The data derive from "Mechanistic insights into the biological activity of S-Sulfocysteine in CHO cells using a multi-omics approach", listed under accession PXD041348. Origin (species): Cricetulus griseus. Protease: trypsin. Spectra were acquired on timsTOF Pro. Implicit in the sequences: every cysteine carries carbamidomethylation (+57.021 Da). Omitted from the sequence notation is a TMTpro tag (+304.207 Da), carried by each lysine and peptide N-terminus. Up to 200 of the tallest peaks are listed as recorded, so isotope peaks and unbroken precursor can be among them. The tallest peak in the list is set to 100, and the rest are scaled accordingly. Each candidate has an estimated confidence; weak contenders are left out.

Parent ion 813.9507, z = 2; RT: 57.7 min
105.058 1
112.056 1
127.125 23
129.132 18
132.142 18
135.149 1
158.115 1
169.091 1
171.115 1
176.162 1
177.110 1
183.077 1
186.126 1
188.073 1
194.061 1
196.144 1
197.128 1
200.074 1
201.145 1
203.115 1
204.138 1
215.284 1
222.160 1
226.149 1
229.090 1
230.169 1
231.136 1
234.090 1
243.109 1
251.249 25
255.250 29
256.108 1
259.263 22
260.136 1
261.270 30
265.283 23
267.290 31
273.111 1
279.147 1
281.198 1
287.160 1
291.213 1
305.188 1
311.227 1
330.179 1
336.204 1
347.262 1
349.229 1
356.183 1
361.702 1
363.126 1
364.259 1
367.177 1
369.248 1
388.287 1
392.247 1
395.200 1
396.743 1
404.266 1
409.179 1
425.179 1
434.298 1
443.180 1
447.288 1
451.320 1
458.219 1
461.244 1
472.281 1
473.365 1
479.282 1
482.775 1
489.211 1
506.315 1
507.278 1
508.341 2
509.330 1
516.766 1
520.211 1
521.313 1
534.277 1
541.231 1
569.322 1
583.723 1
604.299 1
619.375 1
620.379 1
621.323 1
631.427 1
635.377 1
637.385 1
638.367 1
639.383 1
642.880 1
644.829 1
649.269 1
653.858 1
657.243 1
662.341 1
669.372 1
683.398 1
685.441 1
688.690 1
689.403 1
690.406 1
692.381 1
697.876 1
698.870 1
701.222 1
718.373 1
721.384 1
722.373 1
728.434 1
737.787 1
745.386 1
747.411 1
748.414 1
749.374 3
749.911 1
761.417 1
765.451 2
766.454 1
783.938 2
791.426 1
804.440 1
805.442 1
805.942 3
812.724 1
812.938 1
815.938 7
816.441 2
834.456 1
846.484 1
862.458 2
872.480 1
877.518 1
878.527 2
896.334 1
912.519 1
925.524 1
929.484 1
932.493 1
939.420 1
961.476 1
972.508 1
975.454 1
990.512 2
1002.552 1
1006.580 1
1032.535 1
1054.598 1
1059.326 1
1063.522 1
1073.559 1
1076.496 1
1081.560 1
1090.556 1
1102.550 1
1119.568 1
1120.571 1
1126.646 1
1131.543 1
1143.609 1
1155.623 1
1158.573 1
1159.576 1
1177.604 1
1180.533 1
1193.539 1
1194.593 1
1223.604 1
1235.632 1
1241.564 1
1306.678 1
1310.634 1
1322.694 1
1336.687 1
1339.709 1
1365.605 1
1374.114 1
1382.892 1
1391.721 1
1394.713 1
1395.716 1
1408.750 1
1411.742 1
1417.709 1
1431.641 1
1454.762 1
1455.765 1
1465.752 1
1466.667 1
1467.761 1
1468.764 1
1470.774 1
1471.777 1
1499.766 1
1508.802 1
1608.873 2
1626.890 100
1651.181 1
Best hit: SDNQLQEGK
Certainty: 90%
Other contenders: nothing close
Elemental formula: C56[13C]14H117N15[15N]4O24; Theoretical neutral mass: 1625.8870 Da; Precursor mass error: -0.1 ppm; Matched intensity: 44%; Backbone bonds with an ion: 8 of 8; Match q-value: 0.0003; Measured neutral mass: 1625.887 Da
Matched peaks:
| m/z | ion |
|---|---|
| 451.320 | y1 |
| 508.341 | y2 |
| 637.385 | y3 |
| 878.527 | y5 |
| 1006.580 | y6 |
| 392.247 | b1 |
| 507.278 | b2 |
| 749.374 | b4 |
| 862.458 | b5 |
| 990.512 | b6 |
| 1119.568 | b7 |
| 434.298 | y1-NH3 |
| 619.375 | y3-H2O |
| 972.508 | b6-H2O |
| 1158.573 | b8-H2O |
| 479.282 | a2 |
| 721.384 | a4 |
| 805.442 | prec-NH3 2+ |
| 1626.890 | prec |
| 127.125 | reporter ion |
| 129.132 | reporter ion |
| 132.142 | reporter ion |
| 135.149 | reporter ion |
| 620.379 | y3-H2O 13C |
| 1120.571 | b7 13C |
| 1159.576 | b8-H2O 13C |